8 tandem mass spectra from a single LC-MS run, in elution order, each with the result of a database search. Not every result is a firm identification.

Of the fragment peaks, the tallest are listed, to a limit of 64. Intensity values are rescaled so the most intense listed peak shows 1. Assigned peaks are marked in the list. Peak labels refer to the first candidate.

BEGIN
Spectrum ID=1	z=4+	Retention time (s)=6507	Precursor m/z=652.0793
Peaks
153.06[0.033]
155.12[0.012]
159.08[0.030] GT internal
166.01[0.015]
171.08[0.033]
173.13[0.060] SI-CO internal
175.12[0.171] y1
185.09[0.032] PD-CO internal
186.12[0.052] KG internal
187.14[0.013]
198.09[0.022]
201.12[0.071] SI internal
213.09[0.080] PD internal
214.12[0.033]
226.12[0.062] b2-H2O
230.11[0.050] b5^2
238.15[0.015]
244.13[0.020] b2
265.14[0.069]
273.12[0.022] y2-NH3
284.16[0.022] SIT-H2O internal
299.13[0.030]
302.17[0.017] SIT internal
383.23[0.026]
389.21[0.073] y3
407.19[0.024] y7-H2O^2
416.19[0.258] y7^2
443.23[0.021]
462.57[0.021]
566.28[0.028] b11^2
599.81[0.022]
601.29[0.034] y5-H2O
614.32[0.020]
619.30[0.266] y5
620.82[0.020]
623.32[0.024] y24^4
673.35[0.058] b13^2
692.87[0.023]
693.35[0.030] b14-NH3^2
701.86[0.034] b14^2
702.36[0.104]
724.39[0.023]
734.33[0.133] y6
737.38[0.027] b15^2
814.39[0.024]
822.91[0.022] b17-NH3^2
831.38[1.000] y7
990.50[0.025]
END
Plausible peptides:
1. DKGTGKEQSISITGASTLPDTEVDR (very likely, 90%)
Theoretical neutral mass: 2604.2879 Da | Mass error: +0.1 ppm | Precursor neutral mass: 2604.288 Da

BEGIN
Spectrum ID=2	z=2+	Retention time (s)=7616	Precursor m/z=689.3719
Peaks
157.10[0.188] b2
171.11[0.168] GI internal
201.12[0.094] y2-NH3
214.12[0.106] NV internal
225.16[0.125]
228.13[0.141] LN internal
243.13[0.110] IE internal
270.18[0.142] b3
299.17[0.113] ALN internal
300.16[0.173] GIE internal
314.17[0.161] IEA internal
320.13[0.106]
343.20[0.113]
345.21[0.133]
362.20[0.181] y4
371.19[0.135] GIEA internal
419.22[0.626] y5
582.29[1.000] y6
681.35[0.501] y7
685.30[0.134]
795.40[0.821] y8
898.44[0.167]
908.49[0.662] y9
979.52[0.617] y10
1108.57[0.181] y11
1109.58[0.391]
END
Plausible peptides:
1. VGIEALNVYGGSAK (near certain, 99%)
Theoretical neutral mass: 1376.7300 Da | Mass error: -0.5 ppm | Precursor neutral mass: 1376.729 Da

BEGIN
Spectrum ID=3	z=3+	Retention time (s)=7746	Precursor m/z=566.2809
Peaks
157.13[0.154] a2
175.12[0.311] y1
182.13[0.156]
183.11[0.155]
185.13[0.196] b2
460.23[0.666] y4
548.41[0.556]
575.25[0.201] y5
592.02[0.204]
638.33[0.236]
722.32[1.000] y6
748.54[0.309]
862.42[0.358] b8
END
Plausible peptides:
1. LASEKFDAIFDNNGR (very likely, 90%)
Theoretical neutral mass: 1695.8216 Da | Mass error: -0.5 ppm | Precursor neutral mass: 1695.821 Da

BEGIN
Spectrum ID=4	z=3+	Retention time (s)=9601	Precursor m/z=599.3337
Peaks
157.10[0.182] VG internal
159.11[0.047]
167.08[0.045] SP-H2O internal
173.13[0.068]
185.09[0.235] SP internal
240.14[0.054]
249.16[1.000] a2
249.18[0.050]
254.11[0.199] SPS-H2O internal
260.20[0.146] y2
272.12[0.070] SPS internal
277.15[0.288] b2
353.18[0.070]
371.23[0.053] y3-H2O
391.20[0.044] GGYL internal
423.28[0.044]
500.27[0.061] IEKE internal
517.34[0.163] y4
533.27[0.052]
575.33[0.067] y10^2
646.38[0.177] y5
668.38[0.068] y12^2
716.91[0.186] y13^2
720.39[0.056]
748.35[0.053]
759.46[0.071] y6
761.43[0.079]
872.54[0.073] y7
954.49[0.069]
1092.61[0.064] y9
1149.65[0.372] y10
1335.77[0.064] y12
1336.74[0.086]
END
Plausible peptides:
1. YLSPSVGGYLIEKELK (near certain, 99%)
Theoretical neutral mass: 1794.9768 Da | Mass error: +1.4 ppm | Precursor neutral mass: 1794.979 Da

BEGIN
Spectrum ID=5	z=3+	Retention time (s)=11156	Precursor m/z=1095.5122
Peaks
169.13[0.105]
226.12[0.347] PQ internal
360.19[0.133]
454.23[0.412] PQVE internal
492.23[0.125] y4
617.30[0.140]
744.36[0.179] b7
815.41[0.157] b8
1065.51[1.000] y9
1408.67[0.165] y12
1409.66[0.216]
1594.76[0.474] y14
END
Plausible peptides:
1. NVAM[Oxidation]QIAAC[Carbamidomethyl]PQVEYVSVDDIPTEFVESEK (toss-up, 60%)
2. something unlisted (toss-up, 40%)
Precursor neutral mass: 3283.515 Da

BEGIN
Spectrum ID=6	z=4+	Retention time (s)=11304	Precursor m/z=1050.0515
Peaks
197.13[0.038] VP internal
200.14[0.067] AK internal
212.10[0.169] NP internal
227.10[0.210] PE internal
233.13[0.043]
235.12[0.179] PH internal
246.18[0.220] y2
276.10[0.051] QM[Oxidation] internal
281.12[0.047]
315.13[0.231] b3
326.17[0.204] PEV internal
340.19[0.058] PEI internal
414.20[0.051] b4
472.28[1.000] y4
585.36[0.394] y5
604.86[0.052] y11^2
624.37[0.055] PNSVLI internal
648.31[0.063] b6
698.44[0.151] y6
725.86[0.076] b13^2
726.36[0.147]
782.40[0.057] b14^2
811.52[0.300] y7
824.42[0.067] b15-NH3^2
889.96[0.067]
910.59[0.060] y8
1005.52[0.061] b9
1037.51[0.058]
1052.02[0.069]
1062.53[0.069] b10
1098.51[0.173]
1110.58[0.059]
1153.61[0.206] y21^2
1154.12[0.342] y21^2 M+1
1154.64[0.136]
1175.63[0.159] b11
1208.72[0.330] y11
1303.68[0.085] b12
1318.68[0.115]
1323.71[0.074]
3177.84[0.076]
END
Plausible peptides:
1. GEQVPHPFIGIQM[Oxidation]ITLNPEIAKENNSDPNSVLILPEVK (very likely, 90%)
Theoretical neutral mass: 4196.1827 Da | Mass error: -1.4 ppm | Precursor neutral mass: 4196.177 Da

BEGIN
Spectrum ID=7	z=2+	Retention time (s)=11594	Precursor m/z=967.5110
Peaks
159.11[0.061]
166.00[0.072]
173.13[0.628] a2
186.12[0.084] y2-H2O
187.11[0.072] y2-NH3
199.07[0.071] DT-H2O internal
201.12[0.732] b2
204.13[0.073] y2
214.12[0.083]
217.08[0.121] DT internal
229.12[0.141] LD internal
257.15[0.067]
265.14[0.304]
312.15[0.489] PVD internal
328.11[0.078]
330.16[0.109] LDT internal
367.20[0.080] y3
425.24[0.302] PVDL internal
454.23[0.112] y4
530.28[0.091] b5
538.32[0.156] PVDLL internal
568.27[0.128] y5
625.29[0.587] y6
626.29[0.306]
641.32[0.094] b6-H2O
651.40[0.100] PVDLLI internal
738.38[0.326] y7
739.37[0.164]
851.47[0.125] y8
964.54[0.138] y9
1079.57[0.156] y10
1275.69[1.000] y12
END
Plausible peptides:
1. SLLDTEPVDLLIGNSYGK (near certain, 99%)
Theoretical neutral mass: 1933.0044 Da | Mass error: +1.6 ppm | Precursor neutral mass: 1933.007 Da

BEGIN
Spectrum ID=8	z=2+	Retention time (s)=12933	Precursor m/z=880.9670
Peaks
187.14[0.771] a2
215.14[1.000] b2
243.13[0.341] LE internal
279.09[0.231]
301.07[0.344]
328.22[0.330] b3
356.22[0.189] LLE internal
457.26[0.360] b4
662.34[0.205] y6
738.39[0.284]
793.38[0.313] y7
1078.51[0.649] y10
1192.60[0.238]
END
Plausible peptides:
1. TLLEIIDAVMADIESK (very likely, 90%)
Theoretical neutral mass: 1759.9278 Da | Mass error: -4.7 ppm | Precursor neutral mass: 1759.919 Da

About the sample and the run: Recorded for this sample: organism: Trichodesmium; material: colonies of mixed morphology; setting: open ocean surface, subtropical Atlantic; extract: SDS protein extract, tryptic digest. The proteins had been digested by trypsin. For these measurements the instrument was Q Exactive HF.